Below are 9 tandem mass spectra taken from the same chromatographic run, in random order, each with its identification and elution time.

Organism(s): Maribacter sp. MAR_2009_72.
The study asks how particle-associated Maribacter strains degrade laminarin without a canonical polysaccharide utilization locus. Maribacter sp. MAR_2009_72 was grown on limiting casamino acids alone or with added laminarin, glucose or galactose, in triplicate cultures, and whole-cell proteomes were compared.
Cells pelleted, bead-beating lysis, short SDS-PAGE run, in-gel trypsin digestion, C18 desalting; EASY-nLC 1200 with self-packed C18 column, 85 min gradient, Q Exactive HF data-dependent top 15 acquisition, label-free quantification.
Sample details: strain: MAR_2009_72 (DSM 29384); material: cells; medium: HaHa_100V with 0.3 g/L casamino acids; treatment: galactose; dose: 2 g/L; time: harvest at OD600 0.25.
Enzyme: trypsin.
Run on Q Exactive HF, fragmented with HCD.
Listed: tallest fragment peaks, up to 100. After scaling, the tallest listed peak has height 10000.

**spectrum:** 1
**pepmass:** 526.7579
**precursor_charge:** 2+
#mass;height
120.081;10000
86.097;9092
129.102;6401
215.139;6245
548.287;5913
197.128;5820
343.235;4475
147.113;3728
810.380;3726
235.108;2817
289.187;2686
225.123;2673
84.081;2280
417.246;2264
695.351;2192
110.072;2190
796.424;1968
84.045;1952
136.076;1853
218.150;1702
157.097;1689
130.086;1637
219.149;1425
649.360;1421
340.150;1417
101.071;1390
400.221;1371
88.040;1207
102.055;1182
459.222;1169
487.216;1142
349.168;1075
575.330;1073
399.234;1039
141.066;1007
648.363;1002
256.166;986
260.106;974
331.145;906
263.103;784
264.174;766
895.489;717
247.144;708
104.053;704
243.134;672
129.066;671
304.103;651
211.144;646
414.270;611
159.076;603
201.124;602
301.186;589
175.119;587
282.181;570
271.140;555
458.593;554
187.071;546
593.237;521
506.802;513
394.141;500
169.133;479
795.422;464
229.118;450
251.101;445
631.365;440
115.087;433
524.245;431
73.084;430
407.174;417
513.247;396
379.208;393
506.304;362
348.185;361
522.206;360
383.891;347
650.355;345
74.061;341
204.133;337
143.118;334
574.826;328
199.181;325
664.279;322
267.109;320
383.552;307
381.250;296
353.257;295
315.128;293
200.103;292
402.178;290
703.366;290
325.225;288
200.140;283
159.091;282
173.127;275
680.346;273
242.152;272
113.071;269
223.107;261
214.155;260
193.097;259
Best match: ELDFMQAAK
Certainty: high
Identified fragments: {"84.045": "immonium E-H2O", "84.081": "immonium K-NH3", "86.097": "immonium L/I", "88.040": "immonium D", "101.071": "immonium Q", "102.055": "a1", "104.053": "immonium M", "120.081": "immonium F", "129.102": "y1-H2O", "130.086": "y1-NH3", "147.113": "y1", "200.103": "int(QA)", "200.140": "y2-H2O", "201.124": "y2-NH3", "215.139": "a2", "218.150": "y2", "225.123": "b2-H2O", "229.118": "int(LD)", "235.108": "int(DF-CO)", "243.134": "b2", "260.106": "int(MQ)", "263.103": "int(DF)", "271.140": "int(QAA)", "289.187": "y3", "331.145": "int(MQA)", "340.150": "b3-H2O", "348.185": "y6++", "394.141": "int(DFM)", "399.234": "y4-H2O", "400.221": "y4-NH3", "402.178": "int(MQAA)", "407.174": "int(FMQ)", "417.246": "y4", "487.216": "b4-H2O", "522.206": "int(DFMQ)", "548.287": "y5", "695.351": "y6", "810.380": "y7"}
RT (min): 50.9

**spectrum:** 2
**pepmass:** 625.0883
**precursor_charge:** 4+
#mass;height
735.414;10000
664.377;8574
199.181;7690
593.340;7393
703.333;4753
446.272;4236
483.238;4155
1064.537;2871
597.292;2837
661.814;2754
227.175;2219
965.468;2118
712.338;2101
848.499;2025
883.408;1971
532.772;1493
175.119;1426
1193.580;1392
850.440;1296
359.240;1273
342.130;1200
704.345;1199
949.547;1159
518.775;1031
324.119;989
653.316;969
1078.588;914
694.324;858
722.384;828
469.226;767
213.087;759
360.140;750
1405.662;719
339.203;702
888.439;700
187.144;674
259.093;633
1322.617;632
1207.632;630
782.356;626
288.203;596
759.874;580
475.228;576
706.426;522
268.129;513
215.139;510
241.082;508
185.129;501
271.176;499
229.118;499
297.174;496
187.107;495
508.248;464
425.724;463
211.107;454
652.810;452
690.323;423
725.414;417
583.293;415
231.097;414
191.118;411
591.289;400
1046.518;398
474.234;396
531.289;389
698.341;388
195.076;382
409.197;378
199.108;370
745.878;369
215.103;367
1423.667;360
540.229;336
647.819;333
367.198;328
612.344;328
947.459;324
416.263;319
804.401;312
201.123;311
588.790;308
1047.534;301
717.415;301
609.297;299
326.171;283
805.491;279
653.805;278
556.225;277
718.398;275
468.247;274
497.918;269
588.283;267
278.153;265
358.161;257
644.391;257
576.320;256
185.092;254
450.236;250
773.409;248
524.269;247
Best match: LIPTATHTLQDVEETLAAFSAIR
Certainty: high
Identified fragments: {"175.119": "y1", "185.129": "int(LA)", "187.107": "int(DV-CO)", "187.144": "int(TL-CO)", "199.108": "int(PT)", "199.181": "a2", "201.123": "int(VE-CO)", "211.107": "int(VE-H2O)", "213.087": "int(ET-H2O)", "215.103": "int(DV)", "215.139": "int(TL)", "227.175": "b2", "229.118": "int(VE)", "231.097": "int(ET)", "241.082": "int(EE-H2O)", "259.093": "int(EE)", "271.176": "y2-NH3", "288.203": "y2", "297.174": "y5++", "342.130": "int(EET-H2O)", "358.161": "int(VEE)", "359.240": "y3", "360.140": "int(EET)", "446.272": "y4", "508.248": "int(PTATH)", "531.289": "y10-NH3++", "593.340": "y5", "609.297": "int(PTATHT)", "664.377": "y6", "735.414": "y7", "848.499": "y8", "949.547": "y9", "1078.588": "y10", "1207.632": "y11"}
RT (min): 80.3

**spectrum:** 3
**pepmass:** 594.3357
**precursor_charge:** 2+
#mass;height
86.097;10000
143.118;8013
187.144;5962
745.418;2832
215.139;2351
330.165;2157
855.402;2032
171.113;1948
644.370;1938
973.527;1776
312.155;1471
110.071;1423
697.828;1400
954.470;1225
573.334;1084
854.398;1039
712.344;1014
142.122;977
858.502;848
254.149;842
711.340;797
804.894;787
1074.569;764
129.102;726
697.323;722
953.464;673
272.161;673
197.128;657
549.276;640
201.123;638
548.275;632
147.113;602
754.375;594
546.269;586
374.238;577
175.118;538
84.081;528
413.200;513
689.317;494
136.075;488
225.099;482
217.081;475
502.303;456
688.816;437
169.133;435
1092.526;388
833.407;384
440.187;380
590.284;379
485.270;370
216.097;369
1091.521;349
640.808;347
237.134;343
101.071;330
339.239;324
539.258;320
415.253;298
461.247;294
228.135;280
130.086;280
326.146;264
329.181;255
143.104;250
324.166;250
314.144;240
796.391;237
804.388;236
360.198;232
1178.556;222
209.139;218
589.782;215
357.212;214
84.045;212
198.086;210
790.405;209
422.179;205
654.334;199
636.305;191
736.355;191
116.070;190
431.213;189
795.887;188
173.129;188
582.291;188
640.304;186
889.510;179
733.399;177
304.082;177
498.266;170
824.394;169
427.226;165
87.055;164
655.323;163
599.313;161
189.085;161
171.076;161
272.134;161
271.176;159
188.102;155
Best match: ITDLTAAQNIK
Certainty: high
Identified fragments: {"84.045": "immonium Q-NH3", "84.081": "immonium K-NH3", "86.097": "immonium L/I", "87.055": "immonium N", "101.071": "immonium Q", "129.102": "y1-H2O", "130.086": "y1-NH3", "147.113": "y1", "187.144": "a2", "189.085": "int(TD-CO)", "197.128": "b2-H2O", "215.139": "b2", "217.081": "int(TD)", "228.135": "int(NI)", "312.155": "b3-H2O", "314.144": "int(AQN)", "330.165": "b3", "357.212": "y3-NH3", "374.238": "y3", "427.226": "int(AQNI)", "431.213": "int(TDLT)", "485.270": "y4-NH3", "573.334": "y5", "644.370": "y6", "745.418": "y7", "858.502": "y8", "973.527": "y9", "1074.569": "y10"}
RT (min): 35.6

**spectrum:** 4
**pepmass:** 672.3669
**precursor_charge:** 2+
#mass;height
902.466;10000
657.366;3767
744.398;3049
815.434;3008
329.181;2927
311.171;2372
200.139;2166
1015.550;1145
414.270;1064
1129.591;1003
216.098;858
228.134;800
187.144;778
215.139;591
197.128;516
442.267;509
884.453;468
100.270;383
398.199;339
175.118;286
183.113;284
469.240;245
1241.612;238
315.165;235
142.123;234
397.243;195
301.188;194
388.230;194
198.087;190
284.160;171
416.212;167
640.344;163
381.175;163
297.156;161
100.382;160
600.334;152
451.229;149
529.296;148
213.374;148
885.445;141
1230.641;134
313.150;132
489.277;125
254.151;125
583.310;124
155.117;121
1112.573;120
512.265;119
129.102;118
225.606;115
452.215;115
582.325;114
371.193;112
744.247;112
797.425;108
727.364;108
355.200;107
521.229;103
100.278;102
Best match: ITNISASPATNVR
Certainty: high
Identified fragments: {"175.118": "y1", "187.144": "a2", "197.128": "b2-H2O", "198.087": "int(TN-H2O)", "200.139": "int(NI-CO)", "215.139": "b2", "216.098": "int(TN)", "228.134": "int(NI)", "297.156": "int(NIS-H2O)", "301.188": "a3", "311.171": "b3-H2O", "315.165": "int(NIS)", "329.181": "b3", "388.230": "y3", "414.270": "a4", "416.212": "int(TNIS)", "442.267": "b4", "489.277": "y4", "512.265": "b5-NH3", "529.296": "b5", "582.325": "b6-H2O", "583.310": "b6-NH3", "600.334": "b6", "640.344": "y6-NH3", "657.366": "y6", "744.398": "y7", "797.425": "y8-H2O", "815.434": "y8", "884.453": "y9-H2O", "885.445": "y9-NH3", "902.466": "y9", "1015.550": "y10", "1112.573": "y11-NH3", "1129.591": "y11", "1230.641": "y12"}
RT (min): 29.3

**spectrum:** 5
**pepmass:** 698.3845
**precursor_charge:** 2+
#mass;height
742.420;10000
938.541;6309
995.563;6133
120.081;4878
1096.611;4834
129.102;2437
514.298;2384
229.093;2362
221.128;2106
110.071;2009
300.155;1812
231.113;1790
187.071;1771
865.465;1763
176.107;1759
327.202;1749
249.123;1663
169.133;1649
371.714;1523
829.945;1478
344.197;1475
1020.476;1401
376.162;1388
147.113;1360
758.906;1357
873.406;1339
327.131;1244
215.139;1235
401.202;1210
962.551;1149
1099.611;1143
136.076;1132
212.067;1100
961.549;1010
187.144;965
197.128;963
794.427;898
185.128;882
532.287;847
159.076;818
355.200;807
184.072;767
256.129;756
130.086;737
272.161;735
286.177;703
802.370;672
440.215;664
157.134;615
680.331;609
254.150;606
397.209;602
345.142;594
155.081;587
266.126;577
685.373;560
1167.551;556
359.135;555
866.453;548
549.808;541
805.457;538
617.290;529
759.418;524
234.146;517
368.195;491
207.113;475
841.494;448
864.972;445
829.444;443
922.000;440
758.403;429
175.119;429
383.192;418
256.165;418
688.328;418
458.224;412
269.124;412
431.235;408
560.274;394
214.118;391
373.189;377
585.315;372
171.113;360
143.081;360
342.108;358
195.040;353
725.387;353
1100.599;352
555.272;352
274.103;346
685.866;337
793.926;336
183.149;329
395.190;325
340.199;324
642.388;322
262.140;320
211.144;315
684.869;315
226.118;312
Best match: DAITGPVPLTAANR
Certainty: high
Identified fragments: {"159.076": "a2", "175.119": "y1", "187.071": "b2", "254.150": "int(GPV)", "256.129": "int(TGP)", "272.161": "a3", "286.177": "int(AIT)", "300.155": "b3", "355.200": "int(TGPV)", "371.714": "y7++", "383.192": "b4-H2O", "401.202": "b4", "431.235": "y4", "440.215": "b5-H2O", "458.224": "b5", "532.287": "y5", "555.272": "b6", "725.387": "y7-NH3", "742.420": "y7", "841.494": "y8", "938.541": "y9", "995.563": "y10", "1096.611": "y11"}
RT (min): 48.2

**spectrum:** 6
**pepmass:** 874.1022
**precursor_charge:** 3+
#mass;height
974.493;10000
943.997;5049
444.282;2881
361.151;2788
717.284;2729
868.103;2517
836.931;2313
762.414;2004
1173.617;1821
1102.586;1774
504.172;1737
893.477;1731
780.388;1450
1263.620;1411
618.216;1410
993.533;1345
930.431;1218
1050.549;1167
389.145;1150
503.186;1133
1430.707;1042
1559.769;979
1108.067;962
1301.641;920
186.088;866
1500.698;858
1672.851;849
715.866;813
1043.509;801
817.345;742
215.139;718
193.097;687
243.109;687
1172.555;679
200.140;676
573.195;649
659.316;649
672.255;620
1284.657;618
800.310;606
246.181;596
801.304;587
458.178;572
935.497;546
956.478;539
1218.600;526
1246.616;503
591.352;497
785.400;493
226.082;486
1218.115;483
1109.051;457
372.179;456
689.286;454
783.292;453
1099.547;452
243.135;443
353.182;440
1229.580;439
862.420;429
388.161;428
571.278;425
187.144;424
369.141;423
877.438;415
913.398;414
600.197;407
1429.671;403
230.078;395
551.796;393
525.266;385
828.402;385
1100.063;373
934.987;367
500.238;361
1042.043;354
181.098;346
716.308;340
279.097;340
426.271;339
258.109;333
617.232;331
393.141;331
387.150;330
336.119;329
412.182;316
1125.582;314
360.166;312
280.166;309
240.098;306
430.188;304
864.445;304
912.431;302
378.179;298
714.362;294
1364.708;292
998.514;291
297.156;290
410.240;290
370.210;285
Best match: QGGYDNVTIIEEQAKPDGNFPTVK
Certainty: high
Identified fragments: {"186.088": "b2", "187.144": "int(TI-CO)", "200.140": "int(AK)", "215.139": "int(TI)", "226.082": "b3-NH3", "230.078": "int(DN)", "240.098": "int(EQ-H2O)", "243.109": "b3", "243.135": "int(IE)", "246.181": "y2", "258.109": "int(EQ)", "279.097": "int(YD)", "336.119": "int(GYD)", "369.141": "int(EEQ-H2O)", "372.179": "int(IEE)", "387.150": "int(EEQ)", "388.161": "b4-H2O", "389.145": "b4-NH3", "393.141": "int(YDN)", "426.271": "y4-H2O", "444.282": "y4", "500.238": "int(IEEQ)", "503.186": "b5-H2O", "504.172": "b5-NH3", "551.796": "y10++", "591.352": "y5", "617.232": "b6-H2O", "618.216": "b6-NH3", "715.866": "y13++", "716.308": "b7-H2O", "717.284": "b7-NH3", "762.414": "y7", "780.388": "y14++", "817.345": "b8-H2O", "836.931": "y15++", "868.103": "prec-H2O+++", "877.438": "y8", "893.477": "y16++", "930.431": "b9-H2O", "934.987": "y17-H2O++", "943.997": "y17++", "956.478": "y9-H2O", "974.493": "y9", "993.533": "y18++", "1042.043": "y19-NH3++", "1043.509": "b10-H2O", "1050.549": "y19++", "1099.547": "y20-NH3++", "1102.586": "y10", "1108.067": "y20++", "1172.555": "b11-H2O", "1173.617": "y11", "1218.115": "y22++", "1246.616": "y23++", "1284.657": "y12-NH3", "1429.671": "b13-H2O", "1500.698": "b14-H2O", "1559.769": "y14", "1672.851": "y15"}
RT (min): 54.3

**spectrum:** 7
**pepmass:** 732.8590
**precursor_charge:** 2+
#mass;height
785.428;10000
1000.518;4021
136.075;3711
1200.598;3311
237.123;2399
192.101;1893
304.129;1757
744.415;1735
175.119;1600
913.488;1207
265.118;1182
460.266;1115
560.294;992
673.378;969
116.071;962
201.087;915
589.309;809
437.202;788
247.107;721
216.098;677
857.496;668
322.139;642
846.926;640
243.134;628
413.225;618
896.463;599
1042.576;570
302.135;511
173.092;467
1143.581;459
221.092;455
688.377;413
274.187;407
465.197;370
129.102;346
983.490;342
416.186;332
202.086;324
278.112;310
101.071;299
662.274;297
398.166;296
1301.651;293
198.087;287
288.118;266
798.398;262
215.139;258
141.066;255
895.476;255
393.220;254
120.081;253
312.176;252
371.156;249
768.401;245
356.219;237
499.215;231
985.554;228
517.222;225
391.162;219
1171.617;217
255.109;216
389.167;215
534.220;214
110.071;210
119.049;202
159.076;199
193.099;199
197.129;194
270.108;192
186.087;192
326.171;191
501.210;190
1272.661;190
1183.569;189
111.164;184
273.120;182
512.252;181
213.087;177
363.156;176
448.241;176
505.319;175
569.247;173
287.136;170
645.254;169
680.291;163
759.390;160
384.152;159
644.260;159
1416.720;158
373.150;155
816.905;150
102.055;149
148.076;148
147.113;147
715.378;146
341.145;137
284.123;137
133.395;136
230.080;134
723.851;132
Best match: YTGESQPIEWVR
Certainty: high
Identified fragments: {"101.071": "immonium Q", "102.055": "immonium E", "136.075": "immonium Y", "175.119": "y1", "237.123": "a2", "247.107": "b2-H2O", "265.118": "b2", "270.108": "int(TGE-H2O)", "274.187": "y2", "288.118": "int(TGE)", "304.129": "b3-H2O", "322.139": "b3", "460.266": "y3", "589.309": "y4", "723.851": "prec-H2O++", "1143.581": "y9", "1183.569": "y10-NH3", "1200.598": "y10", "1301.651": "y11"}
Likely co-fragmented peptide: YGGSAENTGSTEGQIALFTHR (3+), giving b2 221.092, b3 278.112, y2 312.176, y3 413.225, y4 560.294, y5 673.378, y6 744.415, y7 857.496, y8 985.554, y9 1042.576, y10 1171.617, y11 1272.661, y13 1416.720
RT (min): 46.2

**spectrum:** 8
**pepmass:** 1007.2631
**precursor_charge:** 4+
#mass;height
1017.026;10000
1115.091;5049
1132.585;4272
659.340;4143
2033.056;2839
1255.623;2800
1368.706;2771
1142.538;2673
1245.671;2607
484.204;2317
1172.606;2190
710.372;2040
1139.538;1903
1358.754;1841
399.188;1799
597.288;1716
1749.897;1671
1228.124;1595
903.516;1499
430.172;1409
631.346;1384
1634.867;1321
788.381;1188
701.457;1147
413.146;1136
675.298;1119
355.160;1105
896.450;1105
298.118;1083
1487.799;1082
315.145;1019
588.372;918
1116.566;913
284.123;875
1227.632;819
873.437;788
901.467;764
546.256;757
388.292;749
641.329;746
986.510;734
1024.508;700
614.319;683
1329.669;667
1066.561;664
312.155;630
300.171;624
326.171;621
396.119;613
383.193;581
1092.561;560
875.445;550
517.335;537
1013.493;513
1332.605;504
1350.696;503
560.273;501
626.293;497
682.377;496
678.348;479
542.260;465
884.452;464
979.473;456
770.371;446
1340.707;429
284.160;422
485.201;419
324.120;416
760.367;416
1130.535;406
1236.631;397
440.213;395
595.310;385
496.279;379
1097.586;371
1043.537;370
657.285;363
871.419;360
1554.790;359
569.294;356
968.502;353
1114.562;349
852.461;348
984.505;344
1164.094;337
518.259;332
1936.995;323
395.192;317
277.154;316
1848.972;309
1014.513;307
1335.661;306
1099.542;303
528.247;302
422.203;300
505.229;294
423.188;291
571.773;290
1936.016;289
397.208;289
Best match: YLGPEVPQEELLWQDPVPSVDFELINDSDIAELKK
Certainty: high
Identified fragments: {"277.154": "b2", "284.123": "int(GPE)", "284.160": "int(VPS)", "300.171": "int(LW)", "312.155": "int(DPV)", "315.145": "int(WQ)", "326.171": "int(PEV)", "355.160": "int(PQE)", "383.193": "int(GPEV)", "388.292": "y3", "397.208": "int(LGPE)", "399.188": "int(PSVD)", "430.172": "int(WQD)", "440.213": "int(QDPV)", "484.204": "int(PQEE)", "505.229": "int(DFEL)", "517.335": "y4", "542.260": "b5-H2O", "546.256": "int(PSVDF)", "560.273": "b5", "588.372": "y5", "595.310": "int(PVPSVD)", "597.288": "int(PQEEL)", "631.346": "a6", "641.329": "b6-H2O", "659.340": "b6", "675.298": "int(PSVDFE)", "678.348": "y18+++", "701.457": "y6", "710.372": "int(PQEELL)", "875.445": "y15++", "884.452": "b8", "903.516": "y8", "968.502": "y17++", "1013.493": "b9", "1017.026": "y18++", "1066.561": "y19++", "1115.091": "y20++", "1132.585": "y10", "1142.538": "b10", "1164.094": "y21-NH3++", "1172.606": "y21++", "1227.632": "y22-H2O++", "1228.124": "y22-NH3++", "1236.631": "y22++", "1245.671": "y11", "1255.623": "b11", "1329.669": "y23++", "1340.707": "a12", "1350.696": "b12-H2O", "1358.754": "y12", "1368.706": "b12", "1487.799": "y13", "1554.790": "b13", "1634.867": "y14", "1749.897": "y15", "1848.972": "y16", "2033.056": "y18"}
RT (min): 80.2

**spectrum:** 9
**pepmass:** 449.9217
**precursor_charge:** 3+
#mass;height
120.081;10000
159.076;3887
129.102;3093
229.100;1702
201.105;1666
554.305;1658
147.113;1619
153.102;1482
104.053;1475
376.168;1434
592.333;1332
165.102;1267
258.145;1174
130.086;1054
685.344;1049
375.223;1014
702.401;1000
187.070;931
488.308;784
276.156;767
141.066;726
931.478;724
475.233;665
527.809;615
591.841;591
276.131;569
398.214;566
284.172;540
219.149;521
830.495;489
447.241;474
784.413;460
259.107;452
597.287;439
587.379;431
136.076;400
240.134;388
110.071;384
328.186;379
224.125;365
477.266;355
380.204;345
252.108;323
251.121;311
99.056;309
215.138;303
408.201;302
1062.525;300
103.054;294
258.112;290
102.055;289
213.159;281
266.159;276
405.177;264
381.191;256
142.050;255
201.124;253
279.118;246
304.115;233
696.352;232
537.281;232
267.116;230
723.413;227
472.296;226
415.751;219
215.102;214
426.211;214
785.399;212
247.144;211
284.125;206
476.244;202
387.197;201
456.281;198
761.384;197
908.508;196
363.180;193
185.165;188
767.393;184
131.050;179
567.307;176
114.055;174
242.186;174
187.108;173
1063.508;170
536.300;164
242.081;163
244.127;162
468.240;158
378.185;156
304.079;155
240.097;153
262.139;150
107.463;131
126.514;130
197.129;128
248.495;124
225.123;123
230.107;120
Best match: FQELKDVLVEK
Certainty: high
Identified fragments: {"102.055": "immonium E", "120.081": "immonium F", "129.102": "y1-H2O", "130.086": "y1-NH3", "147.113": "y1", "258.145": "y2-H2O", "259.107": "b2-NH3", "276.131": "b2", "276.156": "y2", "328.186": "int(DVL)", "375.223": "y3", "381.191": "b6++", "405.177": "b3", "415.751": "y7++", "456.281": "int(LKDV)", "472.296": "y8++", "488.308": "y4", "527.809": "b9-H2O++", "587.379": "y5", "591.841": "y10-H2O++", "592.333": "b10-H2O++", "702.401": "y6", "761.384": "b6", "830.495": "y7"}
Likely co-fragmented peptide: DAPMFVMGVNHK (3+), giving b2 187.070, b3 284.125, y2 284.172, y3 398.214, y5 554.305, y6 685.344, y7 784.413, y8 931.478, y9 1062.525
RT (min): 46.8